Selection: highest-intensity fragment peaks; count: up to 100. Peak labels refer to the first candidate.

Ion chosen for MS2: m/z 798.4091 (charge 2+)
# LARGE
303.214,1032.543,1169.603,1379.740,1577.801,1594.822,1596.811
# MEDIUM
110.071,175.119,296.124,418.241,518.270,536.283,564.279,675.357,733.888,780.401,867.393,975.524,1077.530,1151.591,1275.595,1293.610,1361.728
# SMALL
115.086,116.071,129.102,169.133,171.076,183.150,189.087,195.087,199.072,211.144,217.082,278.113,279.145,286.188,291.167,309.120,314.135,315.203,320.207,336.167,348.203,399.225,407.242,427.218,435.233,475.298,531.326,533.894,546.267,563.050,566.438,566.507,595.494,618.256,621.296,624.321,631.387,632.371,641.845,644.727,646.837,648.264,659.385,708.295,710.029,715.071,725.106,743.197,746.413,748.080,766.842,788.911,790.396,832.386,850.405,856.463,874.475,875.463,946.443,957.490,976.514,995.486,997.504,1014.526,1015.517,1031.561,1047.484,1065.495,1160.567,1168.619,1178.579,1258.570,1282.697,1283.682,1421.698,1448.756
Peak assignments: y1 (175.12), y2 (303.21), y3 (418.24), y4 (531.33), y5 (632.37), y6 (746.41), y7 (874.48), y8 (975.52), y9 (1032.54), y10 (1169.60), y11 (1282.70), y11++ (641.85), y12 (1379.74), y13++ (733.89), b2 (217.08), b3 (314.14), b4 (427.22), b5 (564.28), b6 (621.30), b8 (850.41), b10 (1065.50), b11 (1178.58), b12 (1293.61), b13 (1421.70), y2-NH3 (286.19), y7-H2O (856.46), y9-H2O (1014.53), y9-NH3 (1015.52), y10-H2O (1151.59), y12-H2O (1361.73), y13-H2O (1448.76), b2-H2O (199.07), b3-H2O (296.12), b5-H2O (546.27), b8-H2O (832.39), b9-H2O (946.44), b10-H2O (1047.48), b11-H2O (1160.57), b12-H2O (1275.60), a2 (189.09), a4 (399.23), a5 (536.28), int(PL-CO) (183.15), int(HG) (195.09), int(PL) (211.14), int(PLH) (348.20), int(SPLH) (435.23), imm. H (110.07)
First choice: ESPLHGTQNTIN(deam)KR
Reliability: confident
Modifications: deamidation on N12; Molecular formula: C66H110N22O24; Precursor mass error: -1.7 ppm; Bond coverage: 13 of 13; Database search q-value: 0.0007; Protein: Avidin (AVD, P02701); Residues: 70-83; Protein's organism: Gallus gallus; Precursor neutral mass: 1594.804 Da

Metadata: The sample comes from Homo sapiens. Sample details: strain: HEK293T; material: cell lysate pulldown; extract: neutravidin affinity pulldown. Digestion enzyme: trypsin. Instrument used: Orbitrap Exploris 480. The software merged each recognised isotope cluster into one peak at charge 1.